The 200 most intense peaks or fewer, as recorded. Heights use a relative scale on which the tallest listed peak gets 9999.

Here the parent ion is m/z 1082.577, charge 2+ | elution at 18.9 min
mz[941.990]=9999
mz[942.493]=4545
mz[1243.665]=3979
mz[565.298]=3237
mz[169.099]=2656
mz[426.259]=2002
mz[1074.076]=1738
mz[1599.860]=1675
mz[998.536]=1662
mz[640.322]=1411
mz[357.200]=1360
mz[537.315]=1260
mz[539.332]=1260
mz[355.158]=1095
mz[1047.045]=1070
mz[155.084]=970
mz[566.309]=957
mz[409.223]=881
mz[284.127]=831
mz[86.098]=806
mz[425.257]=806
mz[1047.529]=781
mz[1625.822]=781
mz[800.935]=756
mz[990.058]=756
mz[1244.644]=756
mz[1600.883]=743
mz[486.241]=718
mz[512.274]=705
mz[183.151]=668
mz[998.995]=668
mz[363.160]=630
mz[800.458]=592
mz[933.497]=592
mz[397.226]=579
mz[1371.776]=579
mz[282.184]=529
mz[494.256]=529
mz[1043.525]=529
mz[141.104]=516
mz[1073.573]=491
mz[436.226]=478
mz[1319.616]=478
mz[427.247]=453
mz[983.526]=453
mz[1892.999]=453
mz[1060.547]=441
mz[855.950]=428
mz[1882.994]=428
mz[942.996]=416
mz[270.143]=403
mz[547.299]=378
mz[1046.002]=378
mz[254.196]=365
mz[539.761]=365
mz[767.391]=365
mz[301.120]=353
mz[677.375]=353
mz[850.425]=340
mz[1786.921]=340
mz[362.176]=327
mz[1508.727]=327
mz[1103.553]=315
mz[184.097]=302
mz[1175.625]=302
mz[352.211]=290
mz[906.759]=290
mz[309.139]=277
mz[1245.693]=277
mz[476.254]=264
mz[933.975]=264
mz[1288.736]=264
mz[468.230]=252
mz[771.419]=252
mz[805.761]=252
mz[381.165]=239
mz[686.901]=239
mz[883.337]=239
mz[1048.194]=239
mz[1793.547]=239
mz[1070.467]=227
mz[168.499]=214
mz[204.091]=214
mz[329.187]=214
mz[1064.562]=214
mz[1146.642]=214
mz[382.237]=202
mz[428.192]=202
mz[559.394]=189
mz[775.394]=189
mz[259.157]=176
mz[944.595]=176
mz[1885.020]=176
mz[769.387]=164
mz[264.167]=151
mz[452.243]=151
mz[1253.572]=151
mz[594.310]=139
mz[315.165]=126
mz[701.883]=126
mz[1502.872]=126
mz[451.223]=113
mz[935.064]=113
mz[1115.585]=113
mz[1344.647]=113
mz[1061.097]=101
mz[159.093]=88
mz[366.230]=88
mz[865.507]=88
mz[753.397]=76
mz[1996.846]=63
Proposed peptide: APLPGEPMKPYTLTEIPGPR [99%]
Calculated monoisotopic mass: 2163.1398 Da
Backbone bonds with an ion: 12 of 19
Order taken from the database: P4-E6, P7-M8, T12-E15, P19-R20
Labelled peaks: 86.10 is imm L/I, 141.10 is a2+, 155.08 is internal-PG, 169.10 is b2+, 254.20 is a3+, 264.17 is b3-H2O+, 282.18 is b3+, 284.13 is internal-PGE, 329.19 is y3+, 357.20 is internal-PMK, 362.18 is internal-PYT, 409.22 is y4-NH3+, 426.26 is y4+, 486.24 is internal-EPMK, 494.26 is internal-PLPGE, 539.33 is y5+, 547.30 is b6-H2O+, 565.30 is b6+, 566.31 is b6+ iso1, 640.32 is internal-PGEPMK, 677.38 is y12-H2O++, 775.39 is b8-H2O+, 800.46 is y14++, 855.95 is y15-H2O++, 865.51 is y8-NH3+, 933.50 is y17-NH3++, 941.99 is y17++, 942.49 is y17++ iso1, 943.00 is y17++ iso2, 983.53 is y9+, 998.54 is y18++, 1047.05 is y19++, 1047.53 is y19++ iso1, 1073.57 is parent-H2O++, 1074.08 is parent-NH3++, 1146.64 is y10+, 1243.67 is y11+, 1371.78 is y12+, 1599.86 is y14+, 1600.88 is y14+ iso1, 1625.82 is b15+, 1882.99 is y17+, 1893.00 is b18+

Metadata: The sample material stems from Apis mellifera. Recorded for this sample: material: sperm; time: adult male, 2-3 weeks after emergence; method: MudPIT, strong cation exchange then C18, Agilent QTOF. Digested with trypsin.